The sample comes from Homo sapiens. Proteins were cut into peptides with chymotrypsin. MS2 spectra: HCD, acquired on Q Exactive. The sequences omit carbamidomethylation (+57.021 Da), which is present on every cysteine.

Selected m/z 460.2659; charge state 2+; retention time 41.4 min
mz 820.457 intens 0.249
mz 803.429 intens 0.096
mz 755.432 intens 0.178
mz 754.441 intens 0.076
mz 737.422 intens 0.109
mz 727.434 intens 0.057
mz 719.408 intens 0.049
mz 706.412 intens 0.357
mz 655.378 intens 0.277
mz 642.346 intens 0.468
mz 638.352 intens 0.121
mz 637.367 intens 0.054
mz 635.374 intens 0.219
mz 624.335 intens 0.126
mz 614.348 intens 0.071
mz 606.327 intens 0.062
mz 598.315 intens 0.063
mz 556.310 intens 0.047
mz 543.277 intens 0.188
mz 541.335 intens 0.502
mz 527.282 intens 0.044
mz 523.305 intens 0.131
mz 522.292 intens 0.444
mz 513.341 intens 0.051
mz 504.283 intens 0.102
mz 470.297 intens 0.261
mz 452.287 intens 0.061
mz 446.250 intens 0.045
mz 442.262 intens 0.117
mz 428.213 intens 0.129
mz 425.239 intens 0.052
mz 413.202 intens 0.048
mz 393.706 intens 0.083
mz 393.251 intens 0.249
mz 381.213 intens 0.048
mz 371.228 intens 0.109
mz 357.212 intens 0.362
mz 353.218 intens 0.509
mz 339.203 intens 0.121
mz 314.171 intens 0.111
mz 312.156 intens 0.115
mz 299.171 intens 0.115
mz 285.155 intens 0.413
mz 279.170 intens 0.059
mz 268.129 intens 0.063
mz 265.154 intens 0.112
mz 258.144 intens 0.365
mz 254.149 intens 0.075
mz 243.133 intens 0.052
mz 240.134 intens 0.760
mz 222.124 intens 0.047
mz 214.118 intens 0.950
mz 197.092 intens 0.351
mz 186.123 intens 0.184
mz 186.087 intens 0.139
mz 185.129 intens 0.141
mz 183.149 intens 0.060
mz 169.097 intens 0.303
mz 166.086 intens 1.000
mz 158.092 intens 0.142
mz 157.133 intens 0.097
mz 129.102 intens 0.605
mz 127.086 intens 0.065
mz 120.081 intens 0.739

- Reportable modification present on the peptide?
  No, none.

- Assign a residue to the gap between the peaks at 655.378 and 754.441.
  Delta = 99.063; match: valine (V) (residue mass 99.068).

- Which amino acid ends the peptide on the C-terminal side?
  It is phenylalanine (F).

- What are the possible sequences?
  VNAIEKVF 99%

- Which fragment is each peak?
  166.086  y1
265.154  y2
393.251  y3
522.292  y4
635.374  y5
706.412  y6
820.457  y7
214.118  b2
285.155  b3
527.282  b5
655.378  b6
754.441  b7
504.283  y4-18
803.429  y7-17
197.092  b2-17
268.129  b3-17
381.213  b4-17
637.367  b6-18
638.352  b6-17
737.422  b7-17
186.123  a2
157.133  int AI-28
158.092  int NA-28
185.129  int AI
186.087  int NA
240.134  int EK-18
243.133  int IE
258.144  int EK
299.171  int NAI
314.171  int AIE
339.203  int EKV-18
353.218  int IEK-18
357.212  int EKV
371.228  int IEK
428.213  int NAIE
470.297  int IEKV
120.081  imm F